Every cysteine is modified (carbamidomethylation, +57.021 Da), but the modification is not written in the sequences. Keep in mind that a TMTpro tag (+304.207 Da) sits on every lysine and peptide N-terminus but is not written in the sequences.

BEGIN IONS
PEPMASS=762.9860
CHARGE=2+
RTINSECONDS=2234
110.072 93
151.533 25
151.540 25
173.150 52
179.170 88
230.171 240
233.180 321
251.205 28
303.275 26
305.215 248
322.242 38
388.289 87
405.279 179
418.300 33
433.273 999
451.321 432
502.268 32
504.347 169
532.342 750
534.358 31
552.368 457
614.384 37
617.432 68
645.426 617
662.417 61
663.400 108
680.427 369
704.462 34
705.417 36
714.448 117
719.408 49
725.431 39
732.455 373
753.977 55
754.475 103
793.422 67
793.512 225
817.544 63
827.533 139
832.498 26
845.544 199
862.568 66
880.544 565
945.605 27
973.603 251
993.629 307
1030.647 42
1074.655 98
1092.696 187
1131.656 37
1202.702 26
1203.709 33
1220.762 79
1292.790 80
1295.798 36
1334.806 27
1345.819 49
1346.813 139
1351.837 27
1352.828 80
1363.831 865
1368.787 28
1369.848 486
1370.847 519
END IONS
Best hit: QVISLQTK
Confidence in the match: 0.99
Explained intensity: 65% | Backbone bonds with an ion: 7 of 7 | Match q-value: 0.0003 | Species: Homo sapiens | Measured neutral mass: 1523.957 Da | Residues whose order the peaks leave open: none
Annotation: 433.273 -> b1; 532.342 -> b2; 645.426 -> b3; 880.544 -> y5; 552.368 -> y2; 451.321 -> y1; 732.455 -> b4; 680.427 -> y3; 993.629 -> y6; 973.603 -> b6; 305.215 -> cleaved tag; 793.512 -> y4; 845.544 -> b5; 1092.696 -> y7; 405.279 -> a1; 504.347 -> a2; 827.533 -> b5-H2O; 714.448 -> b4-H2O; 663.400 -> y3-NH3; 754.475 -> parent-NH3^2+; 1074.655 -> b7; 617.432 -> a3; 817.544 -> a5; 662.417 -> y3-H2O; 753.977 -> parent-H2O^2+; 704.462 -> a4; 534.358 -> y2-H2O; 945.605 -> a6

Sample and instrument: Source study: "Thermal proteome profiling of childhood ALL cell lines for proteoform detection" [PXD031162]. Sampled organism(s): Homo sapiens. Cells heated 3 min at 8 temperatures (41–63 °C), freeze-thaw lysis, soluble fraction digested with Lys-C/trypsin, TMTpro 16-plex labeled (two cell lines per set), HiRIEF fractionation (pI 3-10), nanoLC C18 on Q Exactive HF, DDA top5 HCD. Conditions of this sample: material: cells; health: childhood B cell precursor acute lymphoblastic leukemia; extract: soluble protein after heat treatment; fraction: 57. The proteins were cleaved with trypsin. Setup: Q Exactive HF, HCD.